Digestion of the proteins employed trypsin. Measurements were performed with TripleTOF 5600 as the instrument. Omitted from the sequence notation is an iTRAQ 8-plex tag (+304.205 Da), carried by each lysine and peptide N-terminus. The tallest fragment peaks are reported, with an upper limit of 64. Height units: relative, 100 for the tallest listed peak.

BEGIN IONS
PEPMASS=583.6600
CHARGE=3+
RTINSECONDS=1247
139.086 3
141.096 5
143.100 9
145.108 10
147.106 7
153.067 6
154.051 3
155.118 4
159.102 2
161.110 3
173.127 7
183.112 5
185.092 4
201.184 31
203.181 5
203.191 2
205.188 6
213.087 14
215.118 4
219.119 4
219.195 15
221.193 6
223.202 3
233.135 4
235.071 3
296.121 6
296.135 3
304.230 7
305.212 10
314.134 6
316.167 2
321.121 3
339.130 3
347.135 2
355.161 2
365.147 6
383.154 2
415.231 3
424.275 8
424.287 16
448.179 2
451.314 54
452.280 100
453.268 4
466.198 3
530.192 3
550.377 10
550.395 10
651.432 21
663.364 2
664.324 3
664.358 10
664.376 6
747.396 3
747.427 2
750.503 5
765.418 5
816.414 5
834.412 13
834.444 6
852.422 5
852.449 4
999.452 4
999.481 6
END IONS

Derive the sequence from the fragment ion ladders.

Neutral precursor mass: 1747.958 Da, from m/z 583.6600 at charge 3+.

Start at 19.018 (water plus a proton) and follow the y series from the C-terminus:
y1 451.314: +432.296 = K(+304.21)
y2 550.395: +99.081 = V
y3 651.432: +101.037 = T
y4 750.503: +99.071 = V
Step from the last y ion to MH+: 998.46 = a gap, left open

Starting from a proton (1.007), the b series reads from the N-terminus:
b1 452.280: +451.273 = F with the terminal +304.21
b3 664.358: +212.078 = tentatively D + P, order unknown
b4 765.418: +101.060 = T
b5 852.449: +87.031 = S
b6 999.481: +147.032 = M(+15.99)

Together the steps give F[212.078]TSM(ox)VTVK, with each open stretch written as its mass.

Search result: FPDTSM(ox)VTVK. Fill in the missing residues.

- PD: calculated 212.080, observed 212.078
Its calculated mass is 1747.964 Da, and the precursor gives 1747.958.

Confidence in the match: almost certain
Fragment annotation:
ion	m/z
y1	451.314
y2	550.395
y3	651.432
y4	750.503
b1	452.280
b3	664.358
b4	765.418
b5	852.449
b6	999.481
b4-18	747.396
b5-18	834.444
a1	424.287
int. PD-28	185.092
int. PD	213.087
int. SM(ox)	235.071
int. PDT-18	296.121
int. PDT	314.134
intact tag	305.212